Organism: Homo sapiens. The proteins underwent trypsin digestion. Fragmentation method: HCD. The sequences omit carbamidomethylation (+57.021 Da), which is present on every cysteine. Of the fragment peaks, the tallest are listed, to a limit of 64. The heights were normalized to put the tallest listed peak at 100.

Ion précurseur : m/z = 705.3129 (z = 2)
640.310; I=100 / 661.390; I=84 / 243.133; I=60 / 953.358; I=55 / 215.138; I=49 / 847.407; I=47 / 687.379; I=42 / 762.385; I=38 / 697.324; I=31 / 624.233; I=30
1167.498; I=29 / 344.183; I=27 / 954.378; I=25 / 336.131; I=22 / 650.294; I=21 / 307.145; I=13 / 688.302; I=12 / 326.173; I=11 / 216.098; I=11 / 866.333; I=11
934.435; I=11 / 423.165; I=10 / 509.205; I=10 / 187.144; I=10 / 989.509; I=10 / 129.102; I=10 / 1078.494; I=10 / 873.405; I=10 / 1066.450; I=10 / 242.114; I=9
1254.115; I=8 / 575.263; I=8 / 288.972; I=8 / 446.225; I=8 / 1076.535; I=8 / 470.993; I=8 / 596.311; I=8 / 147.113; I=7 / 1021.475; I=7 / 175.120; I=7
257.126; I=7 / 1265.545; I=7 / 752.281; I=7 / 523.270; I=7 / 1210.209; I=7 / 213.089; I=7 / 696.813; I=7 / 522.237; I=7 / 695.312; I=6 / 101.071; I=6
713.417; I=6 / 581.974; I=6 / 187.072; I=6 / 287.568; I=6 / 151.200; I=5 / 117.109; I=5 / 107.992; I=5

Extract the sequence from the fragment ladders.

Neutral precursor mass: 1408.611 Da, from m/z 705.3129 at charge 2+.

The y series goes from the C-terminus, and its starting value is water plus a proton (19.018):
y1 147.113: +128.095 = K
y2 307.145: +160.032 = C(+57.02)
y4 509.205: +202.060 = tentatively A + M, or D + S, order unknown
y5 624.233: +115.028 = a gap consistent with D
y6 752.281: +128.048 = Q
y7 866.333: +114.052 = N
y8 953.358: +87.025 = S
y9 1066.450: +113.092 = L/I
y10 1167.498: +101.048 = T
The whole peptide (MH+) lies 242.12 above the last y ion, matching tentatively E + L/I, or K + N, or N + Q, order unknown

b ladder from the N-terminus, baseline proton = 1.007:
b2 243.133: +242.126 = tentatively E + L/I, or K + N, order unknown
b3 344.183: +101.050 = T

Reading, N- to C-terminus: <242.126>TLSNQ<115.028><202.060>CK (unresolved stretches are given as masses). Read L as L or I.

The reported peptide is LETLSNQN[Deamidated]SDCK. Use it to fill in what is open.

LE weighs 242.127, for the gap of 242.126.
N[Deamidated] weighs 115.027, for the gap of 115.028.
SD weighs 202.059, for the gap of 202.060.
The peptide's calculated mass is 1408.614 Da.

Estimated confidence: 95%
Annotated peaks: 101.071 [imm(Q)]; 129.102 [y(1)-H2O+]; 147.113 [y(1)+]; 215.138 [a(2)+]; 243.133 [b(2)+]; 307.145 [y(2)+]; 326.173 [b(3)-H2O+]; 344.183 [b(3)+]; 509.205 [y(4)+]; 624.233 [y(5)+]; 696.813 [precursor-NH3++]; 752.281 [y(6)+]; 866.333 [y(7)+]; 953.358 [y(8)+]; 1066.450 [y(9)+]; 1167.498 [y(10)+]